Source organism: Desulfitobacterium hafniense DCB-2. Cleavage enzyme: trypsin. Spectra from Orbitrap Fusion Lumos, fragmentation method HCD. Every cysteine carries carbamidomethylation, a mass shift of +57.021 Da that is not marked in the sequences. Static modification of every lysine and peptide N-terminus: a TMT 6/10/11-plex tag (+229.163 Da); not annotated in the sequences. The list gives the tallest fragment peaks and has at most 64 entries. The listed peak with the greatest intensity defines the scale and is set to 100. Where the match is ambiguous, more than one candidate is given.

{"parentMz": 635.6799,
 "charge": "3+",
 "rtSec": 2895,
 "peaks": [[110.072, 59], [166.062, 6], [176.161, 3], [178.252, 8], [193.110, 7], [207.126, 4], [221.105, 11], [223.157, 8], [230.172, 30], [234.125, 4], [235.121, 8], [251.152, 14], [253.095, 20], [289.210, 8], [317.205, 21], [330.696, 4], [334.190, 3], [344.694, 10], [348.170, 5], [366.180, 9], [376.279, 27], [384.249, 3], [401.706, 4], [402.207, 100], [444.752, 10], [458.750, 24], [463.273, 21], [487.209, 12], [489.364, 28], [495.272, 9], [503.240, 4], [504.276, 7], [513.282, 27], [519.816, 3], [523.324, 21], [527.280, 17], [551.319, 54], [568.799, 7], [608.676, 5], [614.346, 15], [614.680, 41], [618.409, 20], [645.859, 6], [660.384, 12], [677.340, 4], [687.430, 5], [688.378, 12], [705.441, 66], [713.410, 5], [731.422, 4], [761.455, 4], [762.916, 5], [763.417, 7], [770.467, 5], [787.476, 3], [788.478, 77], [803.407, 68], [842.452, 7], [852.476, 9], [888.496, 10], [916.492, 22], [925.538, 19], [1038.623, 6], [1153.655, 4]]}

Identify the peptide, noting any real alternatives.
{"SPHHDLHM[+15.9949]SELK": "confident"}

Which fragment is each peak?
110.072  H immonium
207.126  int PH-CO
223.157  int LH-CO
230.172  whole tag
235.121  int PH
251.152  int LH
253.095  int HD
289.210  a1
317.205  b1
344.694  b4++
366.180  int HDL
376.279  y1
402.207  b5++
458.750  b6++
463.273  y6-CH4SO++
487.209  int PHHD
489.364  y2
495.272  y6++
503.240  int HHDL
523.324  a3
527.280  b7++
551.319  b3
614.346  parent-CH4SO+++
618.409  y3
660.384  a4
687.430  y4-H2O
688.378  b4
705.441  y4
788.478  y5-CH4SO
803.407  b5
852.476  y5
888.496  a6
916.492  b6
925.538  y6-CH4SO
1038.623  y7-CH4SO
1153.655  y8-CH4SO

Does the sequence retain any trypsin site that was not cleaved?
No, none.

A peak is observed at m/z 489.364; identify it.
m/z: 489.364 | Ion: y2 | Description: the last 2 residues (LK), charge 1+

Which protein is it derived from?
Flagellar biosynthesis protein FlhF (Dhaf_4133, B8FTQ0), residues 305 to 316.

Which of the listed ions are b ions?
b1, b3, b4, b5, b6 and b7.